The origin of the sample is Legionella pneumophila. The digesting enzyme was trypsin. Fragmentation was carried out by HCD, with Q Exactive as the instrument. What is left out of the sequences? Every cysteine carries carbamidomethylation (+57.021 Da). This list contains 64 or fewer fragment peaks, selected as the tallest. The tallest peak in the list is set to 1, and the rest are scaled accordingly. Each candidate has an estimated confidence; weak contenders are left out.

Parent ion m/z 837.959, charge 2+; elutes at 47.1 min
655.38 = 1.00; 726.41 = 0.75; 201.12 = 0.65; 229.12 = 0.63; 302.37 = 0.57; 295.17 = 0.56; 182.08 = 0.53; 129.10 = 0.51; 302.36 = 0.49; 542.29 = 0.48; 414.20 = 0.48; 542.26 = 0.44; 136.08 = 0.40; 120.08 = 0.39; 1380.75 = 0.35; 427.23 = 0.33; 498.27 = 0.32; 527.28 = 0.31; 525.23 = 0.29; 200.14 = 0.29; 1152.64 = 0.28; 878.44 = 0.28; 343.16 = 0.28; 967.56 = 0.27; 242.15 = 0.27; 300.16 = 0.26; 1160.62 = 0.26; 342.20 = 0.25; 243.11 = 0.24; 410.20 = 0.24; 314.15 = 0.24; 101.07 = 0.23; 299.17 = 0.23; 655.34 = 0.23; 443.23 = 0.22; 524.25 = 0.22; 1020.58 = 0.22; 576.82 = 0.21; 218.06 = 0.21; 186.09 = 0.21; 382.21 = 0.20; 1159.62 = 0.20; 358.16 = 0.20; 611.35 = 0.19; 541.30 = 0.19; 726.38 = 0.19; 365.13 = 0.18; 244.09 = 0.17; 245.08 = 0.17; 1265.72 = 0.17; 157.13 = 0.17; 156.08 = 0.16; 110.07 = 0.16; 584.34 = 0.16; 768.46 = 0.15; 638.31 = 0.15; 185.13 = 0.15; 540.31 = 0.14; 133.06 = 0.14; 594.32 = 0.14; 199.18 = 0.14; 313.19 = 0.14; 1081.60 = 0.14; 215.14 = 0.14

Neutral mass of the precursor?
1673.903 Da, calculated as (m/z − 1.00728) × 2.

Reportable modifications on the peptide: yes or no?
No, there is none to report.

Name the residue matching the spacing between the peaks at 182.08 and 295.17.
The two peaks differ by 113.09; this matches leucine or isoleucine (L/I), residue mass 113.08.

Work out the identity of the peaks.
182.08 y1 +Y, 295.17 y2 +L, 200.14 b2 +AK, 443.23 b4 +QD, 542.29 b5 +V, 655.38 b6 +L, 726.41 b7 +A, 967.56 b9 +IQ, 1081.60 b10 +N, 541.30 b10²⁺, 1152.64 b11 +A, 576.82 b11²⁺, 1265.72 b12 +L, 1380.75 b13 +D, 299.17 int. NAL, 300.16 int. ALD, 313.19 int. AIQ, 314.15 int. QNA, 342.20 int. LDL, 343.16 int. QDV, 414.20 int. NALD, 427.23 int. AIQN, 101.07 Q immonium, 136.08 Y immonium

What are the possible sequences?
1. AKQDVLAIQNALDLY - 0.99

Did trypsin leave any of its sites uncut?
1 altogether: after K2.

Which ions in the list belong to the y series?
y1 and y2.